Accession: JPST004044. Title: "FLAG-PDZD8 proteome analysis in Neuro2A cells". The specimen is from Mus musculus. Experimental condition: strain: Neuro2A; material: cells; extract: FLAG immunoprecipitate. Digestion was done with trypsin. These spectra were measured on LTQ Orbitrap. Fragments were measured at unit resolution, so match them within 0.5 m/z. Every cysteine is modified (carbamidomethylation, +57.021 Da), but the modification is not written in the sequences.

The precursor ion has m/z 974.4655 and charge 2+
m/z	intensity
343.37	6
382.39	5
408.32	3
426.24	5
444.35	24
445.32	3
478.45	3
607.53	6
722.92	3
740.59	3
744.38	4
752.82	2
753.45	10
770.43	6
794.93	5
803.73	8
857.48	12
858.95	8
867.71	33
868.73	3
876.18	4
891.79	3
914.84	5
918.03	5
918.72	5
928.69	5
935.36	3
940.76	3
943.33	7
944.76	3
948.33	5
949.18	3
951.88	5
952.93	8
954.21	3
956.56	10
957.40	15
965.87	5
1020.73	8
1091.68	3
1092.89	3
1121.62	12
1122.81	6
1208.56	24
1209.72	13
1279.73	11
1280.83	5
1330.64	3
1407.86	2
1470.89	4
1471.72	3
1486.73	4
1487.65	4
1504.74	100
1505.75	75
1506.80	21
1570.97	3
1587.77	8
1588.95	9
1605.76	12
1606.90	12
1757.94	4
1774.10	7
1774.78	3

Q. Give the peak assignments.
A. 478.45 is y4, 607.53 is y5, 770.43 is y6, 857.48 is y7, 1020.73 is y8, 1121.62 is y9, 1208.56 is y10, 1279.73 is y11, 1407.86 is y12, 1504.74 is y13, 1605.76 is y14, 803.73 is y14^2, 867.71 is y15^2, 918.03 is y16^2, 343.37 is b3, 444.35 is b4, 740.59 is b7, 928.69 is b9, 1091.68 is b10, 1470.89 is b13, 1774.10 is b16, 1486.73 is y13-H2O, 1587.77 is y14-H2O, 426.24 is b4-H2O, 445.32 is b4 M+1, 1122.81 is y9 M+1, 1209.72 is y10 M+1, 1280.83 is y11 M+1, 1471.72 is b13 M+1, 1505.75 is y13 M+1, 1606.90 is y14 M+1

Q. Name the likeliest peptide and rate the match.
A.
  ITKTPQASTYSYETSDR | 0.99

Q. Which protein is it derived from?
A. Microtubule-associated protein 1B (Map1b, P14873), residues 2044 to 2060.

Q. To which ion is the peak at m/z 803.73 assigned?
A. The peak at m/z 803.73 comes from y14^2, that is, the last 14 residues (TPQASTYSYETSDR), charge 2+.

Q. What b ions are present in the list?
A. b3, b4, b7, b9, b10, b13 and b16.

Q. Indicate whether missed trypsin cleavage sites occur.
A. 1, on the C-terminal side of K3.